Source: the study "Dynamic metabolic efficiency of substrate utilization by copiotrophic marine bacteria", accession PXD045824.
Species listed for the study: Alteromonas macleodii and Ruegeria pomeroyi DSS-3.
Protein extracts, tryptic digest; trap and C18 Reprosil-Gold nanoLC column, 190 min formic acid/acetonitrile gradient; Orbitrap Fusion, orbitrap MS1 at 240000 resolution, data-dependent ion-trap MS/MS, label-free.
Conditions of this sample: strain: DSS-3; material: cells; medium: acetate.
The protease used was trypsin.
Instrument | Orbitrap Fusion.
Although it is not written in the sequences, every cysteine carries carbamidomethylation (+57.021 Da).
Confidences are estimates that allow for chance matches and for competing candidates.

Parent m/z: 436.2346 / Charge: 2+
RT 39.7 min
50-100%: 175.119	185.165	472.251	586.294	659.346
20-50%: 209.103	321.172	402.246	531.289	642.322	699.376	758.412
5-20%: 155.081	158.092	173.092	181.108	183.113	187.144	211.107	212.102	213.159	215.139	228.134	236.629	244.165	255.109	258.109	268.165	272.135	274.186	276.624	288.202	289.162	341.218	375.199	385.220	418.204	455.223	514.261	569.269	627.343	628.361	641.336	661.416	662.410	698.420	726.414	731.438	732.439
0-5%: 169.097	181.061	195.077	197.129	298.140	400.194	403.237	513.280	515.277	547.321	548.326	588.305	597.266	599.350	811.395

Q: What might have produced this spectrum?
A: ATLNPAER
How sure: very high, 99%
Alternatives: n/a

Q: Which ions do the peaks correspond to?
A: [(155.081, "b2-H2O"), (158.092, "y1-NH3"), (173.092, "b2"), (175.119, "y1"), (236.629, "y4(2+)"), (268.165, "b3-H2O"), (298.140, "int PAE"), (375.199, "y3"), (455.223, "y4-NH3"), (472.251, "y4"), (569.269, "y5-NH3"), (586.294, "y5"), (699.376, "y6")]
Apparently also in the isolation window: IVQEINR (2+), giving b2 213.159, y2 289.162, b3 341.218, y3 402.246, y4 531.289, y5 659.346, y6 758.412